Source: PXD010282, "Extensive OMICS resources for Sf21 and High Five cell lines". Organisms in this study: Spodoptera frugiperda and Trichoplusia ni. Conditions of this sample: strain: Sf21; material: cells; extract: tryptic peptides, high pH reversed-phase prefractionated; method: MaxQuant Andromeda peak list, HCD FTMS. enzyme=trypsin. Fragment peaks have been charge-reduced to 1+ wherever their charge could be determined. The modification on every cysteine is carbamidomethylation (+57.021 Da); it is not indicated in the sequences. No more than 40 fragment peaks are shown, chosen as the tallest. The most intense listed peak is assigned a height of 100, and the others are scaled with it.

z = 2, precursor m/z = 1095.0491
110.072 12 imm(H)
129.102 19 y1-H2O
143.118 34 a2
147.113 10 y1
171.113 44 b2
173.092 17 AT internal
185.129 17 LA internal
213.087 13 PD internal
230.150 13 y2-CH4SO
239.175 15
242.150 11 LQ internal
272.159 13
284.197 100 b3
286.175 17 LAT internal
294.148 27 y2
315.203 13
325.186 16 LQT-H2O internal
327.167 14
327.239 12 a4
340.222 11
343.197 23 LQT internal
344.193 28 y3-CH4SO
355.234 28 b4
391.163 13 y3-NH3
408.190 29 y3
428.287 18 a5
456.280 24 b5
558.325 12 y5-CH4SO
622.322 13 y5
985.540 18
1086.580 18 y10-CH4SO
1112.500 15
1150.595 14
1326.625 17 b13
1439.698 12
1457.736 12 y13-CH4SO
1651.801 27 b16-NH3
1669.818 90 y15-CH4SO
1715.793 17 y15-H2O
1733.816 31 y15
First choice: GILATPDFSHTGELQTLNM(ox)K
Match confidence: 99%
Not ruled out: nothing close
Calculated mass: 2188.0834 Da; Error: +0.1 ppm; Share of listed intensity explained: 86%